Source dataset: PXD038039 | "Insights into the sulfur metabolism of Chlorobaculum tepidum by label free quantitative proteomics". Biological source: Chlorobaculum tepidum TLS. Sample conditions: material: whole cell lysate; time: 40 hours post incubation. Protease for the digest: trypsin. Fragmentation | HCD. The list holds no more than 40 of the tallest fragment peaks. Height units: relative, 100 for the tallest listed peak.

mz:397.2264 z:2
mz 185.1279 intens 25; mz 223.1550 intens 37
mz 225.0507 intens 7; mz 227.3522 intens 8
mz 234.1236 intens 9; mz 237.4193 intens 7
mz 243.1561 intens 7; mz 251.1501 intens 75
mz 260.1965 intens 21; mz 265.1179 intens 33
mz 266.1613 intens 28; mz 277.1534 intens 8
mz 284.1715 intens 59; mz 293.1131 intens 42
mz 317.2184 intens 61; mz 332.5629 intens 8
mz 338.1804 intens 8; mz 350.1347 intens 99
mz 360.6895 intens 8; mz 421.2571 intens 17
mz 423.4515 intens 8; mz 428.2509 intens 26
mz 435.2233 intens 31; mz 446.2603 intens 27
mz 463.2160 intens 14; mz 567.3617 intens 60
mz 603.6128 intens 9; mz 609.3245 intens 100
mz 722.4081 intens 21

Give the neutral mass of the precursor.
With 1.00728 as the proton mass, (m/z − 1.00728) × 2 = 792.438 Da.

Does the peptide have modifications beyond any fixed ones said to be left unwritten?
None.

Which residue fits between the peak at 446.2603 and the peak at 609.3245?
Subtraction gives 163.0642, which matches the residue mass of tyrosine (Y) (163.0633).

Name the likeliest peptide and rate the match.
ALYEGIK (99%)

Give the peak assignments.
b(2) = 185.1279, y(2) = 260.1965, y(3) = 317.2184, int. YEG = 350.1347, y(4)-H2O = 428.2509, y(4) = 446.2603, int. LYEG = 463.2160, y(5) = 609.3245, y(6) = 722.4081

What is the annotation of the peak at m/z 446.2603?
You are looking at y(4) at m/z 446.2603, which corresponds to the last 4 residues (EGIK), charge 1+.

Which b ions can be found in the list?
b2.

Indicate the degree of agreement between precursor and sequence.
Expected m/z 397.2264; deviation +0.1 ppm.